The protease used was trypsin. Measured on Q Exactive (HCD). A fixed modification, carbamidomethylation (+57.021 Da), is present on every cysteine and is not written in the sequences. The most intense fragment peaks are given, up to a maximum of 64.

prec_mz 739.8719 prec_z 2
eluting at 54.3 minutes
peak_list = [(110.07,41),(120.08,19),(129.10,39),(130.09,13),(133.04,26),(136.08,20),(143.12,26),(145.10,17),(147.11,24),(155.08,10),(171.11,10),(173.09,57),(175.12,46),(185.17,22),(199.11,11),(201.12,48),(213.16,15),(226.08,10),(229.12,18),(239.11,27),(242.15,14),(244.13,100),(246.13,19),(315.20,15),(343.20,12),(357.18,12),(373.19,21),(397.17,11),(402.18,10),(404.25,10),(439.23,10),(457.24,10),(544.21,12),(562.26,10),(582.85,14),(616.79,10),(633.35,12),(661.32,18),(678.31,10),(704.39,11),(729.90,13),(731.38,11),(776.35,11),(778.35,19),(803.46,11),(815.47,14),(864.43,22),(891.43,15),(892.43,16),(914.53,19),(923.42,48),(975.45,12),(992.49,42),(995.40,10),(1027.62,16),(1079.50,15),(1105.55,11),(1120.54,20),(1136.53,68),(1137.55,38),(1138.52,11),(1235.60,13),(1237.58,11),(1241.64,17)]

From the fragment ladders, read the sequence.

With a charge of 2+, the precursor at m/z 739.8719 amounts to 1477.729 Da as a neutral molecule.

y ions, from the C-terminus, starting at water plus a proton (19.018):
y1 175.12: +156.10 = R
y 562.26: +387.14 = an unread stretch
y 661.32: +99.06 = V
y 776.35: +115.03 = D
y 923.42: +147.07 = F
y 1079.50: +156.08 = a gap that may be G + V (this step gives no order)
y 1136.53: +57.03 = G
y 1235.60: +99.07 = V
Subtracting the last y ion from MH+: 243.14 = a gap that may be D + K, or R + S (this step gives no order)

Reading from the N-terminal end, the b series starts at a proton (1.007):
b2 173.09: +172.08 = a gap that may be A + T (this step gives no order)
b3 244.13: +71.04 = A
b4 343.20: +99.07 = V
b 457.24: +114.04 = tentatively N, or G + G

b 457.24 plus y 1079.50 differs from the neutral mass plus two protons by 57.00 = G
b 457.24 plus y 923.42 differs from the neutral mass plus two protons by 99.08 = V

Result: [172.08 Da]AVGGVFDV[387.14 Da]R, incomplete where a mass is shown.

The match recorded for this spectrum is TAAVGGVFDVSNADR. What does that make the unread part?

The gap of 172.08 is TA, calculated 172.085.
The gap of 387.14 is SNAD, calculated 387.139.
Total: 1477.716 Da calculated, 1477.729 Da from the precursor.

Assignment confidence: 0.99
Identified fragments: 175.12 [y1 +R], 562.26 [y5], 661.32 [y6 +V], 776.35 [y7 +D], 923.42 [y8 +F], 1079.50 [y10 +GV], 1136.53 [y11 +G], 1235.60 [y12 +V], 173.09 [b2 +TA], 244.13 [b3 +A], 343.20 [b4 +V], 457.24 [b6 +GG], 155.08 [b2-H2O], 439.23 [b6-H2O], 145.10 [a2], 315.20 [a4], 242.15 [AAV internal], 120.08 [immonium F]